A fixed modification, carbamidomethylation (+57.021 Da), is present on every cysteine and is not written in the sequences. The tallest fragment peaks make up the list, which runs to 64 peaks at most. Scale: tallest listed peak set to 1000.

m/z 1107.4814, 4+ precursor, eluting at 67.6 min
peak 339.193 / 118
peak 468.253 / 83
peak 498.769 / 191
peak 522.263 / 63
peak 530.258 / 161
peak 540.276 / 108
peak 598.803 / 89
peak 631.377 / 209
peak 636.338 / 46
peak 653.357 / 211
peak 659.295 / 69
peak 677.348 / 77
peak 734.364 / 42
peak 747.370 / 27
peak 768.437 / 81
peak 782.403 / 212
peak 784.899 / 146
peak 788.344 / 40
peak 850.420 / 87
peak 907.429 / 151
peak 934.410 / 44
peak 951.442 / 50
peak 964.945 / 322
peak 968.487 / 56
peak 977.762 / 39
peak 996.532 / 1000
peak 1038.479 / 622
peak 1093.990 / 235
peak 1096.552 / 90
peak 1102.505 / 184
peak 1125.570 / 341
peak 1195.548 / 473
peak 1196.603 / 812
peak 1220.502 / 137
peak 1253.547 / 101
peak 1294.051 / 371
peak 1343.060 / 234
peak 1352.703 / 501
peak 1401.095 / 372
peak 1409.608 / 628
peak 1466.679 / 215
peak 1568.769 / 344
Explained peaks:
m/z 498.769: y10++
m/z 522.263: b5-H2O
m/z 540.276: b5
m/z 598.803: y12++
m/z 631.377: y7
m/z 636.338: b6-NH3
m/z 653.357: b6
m/z 734.364: y15++
m/z 768.437: y8
m/z 782.403: b7
m/z 784.899: y16++
m/z 850.420: y17++
m/z 907.429: y18++
m/z 951.442: b8-NH3
m/z 964.945: y19++
m/z 968.487: b8
m/z 996.532: y10
m/z 1038.479: y20++
m/z 1093.990: y21-NH3++
m/z 1096.552: b9
m/z 1102.505: y21++
m/z 1125.570: y11
m/z 1195.548: y23++
m/z 1196.603: y12
m/z 1352.703: y14
m/z 1401.095: y26++
m/z 1409.608: y38+++
m/z 1568.769: y16
Top candidate: LSNPQIEWQNSTIDS[Phospho]EDGEQFDNMTDGVAEPMHGSLAGVK, possible, 60% / LSNPQIEWQNS[Phospho]TIDSEDGEQFDNMTDGVAEPMHGSLAGVK, unlikely, 20% / LSNPQIEWQNST[Phospho]IDSEDGEQFDNMTDGVAEPMHGSLAGVK, unlikely, 15%
The fragments leave the site open.
Measured neutral mass: 4425.896 Da

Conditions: The biological source of the sample is Homo sapiens. Sample conditions: strain: HL-60; material: acute myeloid leukaemia cell line cells; health: acute myeloid leukaemia; extract: phosphopeptide enrichment (TiO2). The protease used was trypsin. Tandem mass spectra were obtained on Q Exactive.